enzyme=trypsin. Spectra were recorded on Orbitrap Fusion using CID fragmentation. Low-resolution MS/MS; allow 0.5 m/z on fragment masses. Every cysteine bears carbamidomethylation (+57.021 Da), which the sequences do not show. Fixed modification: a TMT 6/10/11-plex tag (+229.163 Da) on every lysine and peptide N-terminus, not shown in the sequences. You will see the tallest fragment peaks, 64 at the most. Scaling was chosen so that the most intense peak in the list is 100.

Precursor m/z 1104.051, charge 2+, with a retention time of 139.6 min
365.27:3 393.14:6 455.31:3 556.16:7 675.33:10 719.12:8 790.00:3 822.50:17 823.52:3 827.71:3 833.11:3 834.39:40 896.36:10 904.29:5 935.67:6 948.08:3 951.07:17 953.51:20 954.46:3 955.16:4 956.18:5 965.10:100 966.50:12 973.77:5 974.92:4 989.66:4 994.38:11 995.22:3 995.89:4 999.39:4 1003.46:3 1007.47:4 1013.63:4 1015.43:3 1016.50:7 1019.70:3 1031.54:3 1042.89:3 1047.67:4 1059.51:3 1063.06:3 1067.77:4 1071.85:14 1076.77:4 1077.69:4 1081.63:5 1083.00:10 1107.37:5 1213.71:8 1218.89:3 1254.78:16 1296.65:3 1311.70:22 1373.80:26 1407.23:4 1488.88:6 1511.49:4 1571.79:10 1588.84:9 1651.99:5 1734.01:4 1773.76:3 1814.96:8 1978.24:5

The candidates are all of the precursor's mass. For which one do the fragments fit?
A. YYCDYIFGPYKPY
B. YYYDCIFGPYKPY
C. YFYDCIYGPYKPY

B, i.e. YYYDCIFGPYKPY. How many b and y ions does each candidate match? 14 for A, 18 for B and 10 for C.

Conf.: 0.99
Interpreted peaks: a1 at 365.27, b1 at 393.14, b2 at 556.16, b3 at 719.12, b4 at 834.39, y5 at 896.36, y6 at 953.51, y6 isotope at 954.46, b11 2+ at 965.10, a5 at 966.50, b5 at 994.38, b5 isotope at 995.22, b6 at 1107.37, y8 at 1213.71, b7 at 1254.78, b8 at 1311.70, y9 at 1373.80, y10 at 1488.88, b10 at 1571.79, y11 at 1651.99, y12 at 1814.96